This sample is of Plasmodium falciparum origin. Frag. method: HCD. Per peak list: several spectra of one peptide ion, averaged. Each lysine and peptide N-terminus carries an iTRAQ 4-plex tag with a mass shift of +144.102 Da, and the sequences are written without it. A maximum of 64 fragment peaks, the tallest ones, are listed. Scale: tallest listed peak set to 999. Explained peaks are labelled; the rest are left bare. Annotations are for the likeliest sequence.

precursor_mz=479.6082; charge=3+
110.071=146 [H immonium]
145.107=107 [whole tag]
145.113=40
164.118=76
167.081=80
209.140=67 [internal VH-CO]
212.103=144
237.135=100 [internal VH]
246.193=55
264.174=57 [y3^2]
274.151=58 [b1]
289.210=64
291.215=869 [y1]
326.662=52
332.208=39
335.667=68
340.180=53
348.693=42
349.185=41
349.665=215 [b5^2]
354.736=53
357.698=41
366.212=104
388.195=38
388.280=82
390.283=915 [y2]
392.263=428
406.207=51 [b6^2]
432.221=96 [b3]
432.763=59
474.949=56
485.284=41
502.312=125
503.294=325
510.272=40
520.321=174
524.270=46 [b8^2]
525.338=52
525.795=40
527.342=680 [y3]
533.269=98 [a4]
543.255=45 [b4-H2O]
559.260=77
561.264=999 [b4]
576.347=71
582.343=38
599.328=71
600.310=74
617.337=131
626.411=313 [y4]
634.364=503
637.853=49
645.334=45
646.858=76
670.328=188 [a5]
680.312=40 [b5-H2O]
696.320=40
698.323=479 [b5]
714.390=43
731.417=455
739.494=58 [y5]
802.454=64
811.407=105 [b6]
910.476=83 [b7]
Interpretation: ETGEHLVHVK, 0.99
Modifications: only the fixed ones; Elemental formula: C58[13C]6H105N17[15N]2O18; Monoisotopic mass: 1435.8027 Da; Backbone bonds with an ion: 8 of 9; Order not fixed by the main ion series: T2-G3